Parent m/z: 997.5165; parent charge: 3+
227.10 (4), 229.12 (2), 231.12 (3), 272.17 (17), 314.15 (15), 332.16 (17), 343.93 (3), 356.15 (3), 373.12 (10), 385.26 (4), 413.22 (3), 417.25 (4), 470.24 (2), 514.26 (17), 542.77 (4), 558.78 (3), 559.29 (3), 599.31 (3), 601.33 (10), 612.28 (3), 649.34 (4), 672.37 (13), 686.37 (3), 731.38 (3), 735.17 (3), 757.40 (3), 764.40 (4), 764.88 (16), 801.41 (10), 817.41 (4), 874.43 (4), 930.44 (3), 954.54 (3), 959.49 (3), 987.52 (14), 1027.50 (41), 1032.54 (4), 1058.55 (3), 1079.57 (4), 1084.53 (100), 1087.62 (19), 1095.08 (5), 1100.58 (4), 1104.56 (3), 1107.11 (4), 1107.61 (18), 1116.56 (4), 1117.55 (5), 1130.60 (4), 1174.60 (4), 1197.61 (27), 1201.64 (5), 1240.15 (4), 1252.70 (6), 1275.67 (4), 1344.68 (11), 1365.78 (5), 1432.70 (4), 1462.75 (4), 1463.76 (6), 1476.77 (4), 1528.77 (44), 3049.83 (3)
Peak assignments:
- y(2) +PR, 272.17
- y(3) +L, 385.26
- y(5) +SE, 601.33
- y(6) +A, 672.37
- y(7) +E, 801.41
- y(8) +E, 930.44
- y(9) +P, 1027.50
- y(9)²⁺, 514.26
- y(10) +G, 1084.53
- y(10)²⁺, 542.77
- y(11) +I, 1197.61
- y(11)²⁺, 599.31
- y(12) +F, 1344.68
- y(14) +PS, 1528.77
- y(14)²⁺, 764.88
- b(2) +MV, 231.12
- b(3) +T, 332.16
- b(8), 817.41
- b(9) +G, 874.43
- b(10) +I, 987.52
- b(12) +LT, 1201.64
- b(14) +NF, 1462.75
- b(3)-H2O, 314.15
- b(4)-H2O, 413.22
- b(5)-H2O, 470.24
- PE internal, 227.10
- VE internal, 229.12
- PEE internal, 356.15
- b(14) iso1, 1463.76
First choice: MVTVGVETGILTNFPSFIGPEEASELPR
Chance of being right: 90%
Modifications: none; Molecular formula: C134H212N32O43S; Calculated mass: 2989.5107 Da; Mass error: +5.7 ppm; Matched intensity: 71%; Bond coverage: 17 of 27; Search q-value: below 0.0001; Protein's organism: Paracoccus denitrificans; Residues whose order the peaks leave open: M1-V2, V4-T8, L11-T12, N13-F14, P15-S16, S24-E25, P27-R28

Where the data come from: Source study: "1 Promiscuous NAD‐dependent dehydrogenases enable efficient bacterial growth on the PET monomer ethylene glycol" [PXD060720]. This sample is of Paracoccus denitrificans SD1 origin. Conditions of this sample: material: cells. The protein sample was treated with trypsin for digestion. The spectra come from Orbitrap Exploris 480, and fragmentation was by HCD.